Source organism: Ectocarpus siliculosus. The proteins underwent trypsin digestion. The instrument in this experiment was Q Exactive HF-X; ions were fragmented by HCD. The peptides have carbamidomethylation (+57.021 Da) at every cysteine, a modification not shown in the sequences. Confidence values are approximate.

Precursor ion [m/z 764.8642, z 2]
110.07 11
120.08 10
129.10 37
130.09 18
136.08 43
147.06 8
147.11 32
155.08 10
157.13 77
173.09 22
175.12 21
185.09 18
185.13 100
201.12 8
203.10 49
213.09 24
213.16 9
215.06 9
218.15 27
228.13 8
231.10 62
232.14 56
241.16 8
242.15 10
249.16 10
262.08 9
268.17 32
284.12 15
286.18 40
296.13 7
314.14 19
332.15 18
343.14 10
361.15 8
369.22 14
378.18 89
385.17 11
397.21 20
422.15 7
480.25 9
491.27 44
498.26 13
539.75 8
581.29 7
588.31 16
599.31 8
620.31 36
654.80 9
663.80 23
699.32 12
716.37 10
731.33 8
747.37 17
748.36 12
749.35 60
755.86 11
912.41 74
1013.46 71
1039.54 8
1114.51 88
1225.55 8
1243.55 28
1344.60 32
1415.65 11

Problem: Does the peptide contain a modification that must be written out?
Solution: No modification to report.

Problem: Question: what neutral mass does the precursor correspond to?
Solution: 1527.714 Da, the result of (m/z minus 1.00728) times 2.

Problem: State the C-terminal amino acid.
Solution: Lysine (K).

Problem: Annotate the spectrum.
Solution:
* 147.11 = y1
* 218.15 = y2
* 378.18 = y3
* 491.27 = y4
* 620.31 = y5
* 749.35 = y6
* 912.41 = y7
* 1013.46 = y8
* 1114.51 = y9
* 1243.55 = y10
* 1344.60 = y11
* 1415.65 = y12
* 185.13 = b2
* 286.18 = b3
* 129.10 = y1-H2O
* 130.09 = y1-NH3
* 201.12 = y2-NH3
* 361.15 = y3-NH3
* 731.33 = y6-H2O
* 1225.55 = y10-H2O
* 663.80 = y11-H2O 2+
* 699.32 = y12-H2O 2+
* 268.17 = b3-H2O
* 498.26 = b5-H2O
* 599.31 = b6-H2O
* 157.13 = a2
* 755.86 = prec-H2O 2+
* 155.08 = internal AT-H2O
* 173.09 = internal AT
* 185.09 = internal TT-H2O
* 203.10 = internal TT
* 213.09 = internal TE-H2O
* 231.10 = internal TE
* 314.14 = internal TET-H2O
* 332.15 = internal TET
* 422.15 = internal YEE
* 136.08 = immonium Y

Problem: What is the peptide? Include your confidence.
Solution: LATETTYEEICAK
Confidence in the match: confident
Competing matches: none

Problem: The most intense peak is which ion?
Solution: The peak at m/z 185.13 is b2: the first 2 residues (LA), charge 1+.